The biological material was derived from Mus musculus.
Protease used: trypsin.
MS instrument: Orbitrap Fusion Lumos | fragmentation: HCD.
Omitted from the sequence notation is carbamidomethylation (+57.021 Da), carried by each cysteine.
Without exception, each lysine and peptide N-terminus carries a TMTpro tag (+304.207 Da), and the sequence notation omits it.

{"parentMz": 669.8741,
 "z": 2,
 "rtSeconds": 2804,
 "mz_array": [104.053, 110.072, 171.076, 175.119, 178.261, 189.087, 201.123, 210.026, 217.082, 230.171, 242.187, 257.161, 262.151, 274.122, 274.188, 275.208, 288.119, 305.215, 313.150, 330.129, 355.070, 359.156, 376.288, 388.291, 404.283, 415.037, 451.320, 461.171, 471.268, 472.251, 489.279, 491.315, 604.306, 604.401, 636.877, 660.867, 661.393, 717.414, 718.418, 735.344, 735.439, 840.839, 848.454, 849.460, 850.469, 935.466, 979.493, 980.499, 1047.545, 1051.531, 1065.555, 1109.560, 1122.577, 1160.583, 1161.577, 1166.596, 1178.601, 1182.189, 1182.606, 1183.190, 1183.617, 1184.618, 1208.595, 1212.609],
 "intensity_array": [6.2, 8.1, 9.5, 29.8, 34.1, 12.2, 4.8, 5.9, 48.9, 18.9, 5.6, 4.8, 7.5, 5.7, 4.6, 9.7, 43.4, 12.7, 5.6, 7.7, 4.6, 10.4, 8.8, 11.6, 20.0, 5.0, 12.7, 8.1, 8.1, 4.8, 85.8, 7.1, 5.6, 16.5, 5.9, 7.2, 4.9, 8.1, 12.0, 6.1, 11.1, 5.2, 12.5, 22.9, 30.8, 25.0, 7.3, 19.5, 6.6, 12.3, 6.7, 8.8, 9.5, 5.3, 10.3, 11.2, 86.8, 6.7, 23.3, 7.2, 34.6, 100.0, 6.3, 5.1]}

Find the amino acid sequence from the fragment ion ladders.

The precursor at m/z 669.8741, charge 2+, has a neutral mass of 1337.734 Da.

y-ion series, C-terminus onward, starting at 19.018 (water plus a proton):
y1 175.119: +156.101 = R
y2 274.188: +99.069 = V
y4 489.279: +215.091 = a mass that would fit N + T, or Q + S
y5 604.306: +115.027 = D
y6 735.344: +131.038 = M
y8 935.466: +200.122 = a mass that would fit L/I + S, or T + V
End of the y ladder to MH+: 403.27 = V with the terminal +304.21

The b series is read from the N-terminus and starts from a proton (1.007):
b1 404.283: +403.276 = V with the terminal +304.21
b2 491.315: +87.032 = S
b3 604.401: +113.086 = L/I
b4 735.439: +131.038 = M
b5 850.469: +115.030 = D
b7 1065.555: +215.086 = a mass that would fit N + T, or Q + S
How far from the last b ion to MH+ minus water? 255.18 = a mass that would fit R + V

So far the sequence reads VSLMD[215.086 Da]VR, with masses in place of the unread parts. L = Leu or Ile.

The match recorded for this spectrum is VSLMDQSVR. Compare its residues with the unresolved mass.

215.086: QS, 215.091 by calculation
The whole peptide comes to 1337.730 Da, against 1337.734 measured.

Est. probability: 99%
Ions assigned: 104.053: immonium M; 175.119: y1; 257.161: y2-NH3; 274.188: y2; 305.215: tag ion; 376.288: a1; 404.283: b1; 471.268: y4-H2O; 472.251: y4-NH3; 489.279: y4; 491.315: b2; 604.306: y5; 604.401: b3; 660.867: prec-H2O^2; 735.344: y6; 735.439: b4; 850.469: b5; 935.466: y8; 1047.545: b7-H2O; 1065.555: b7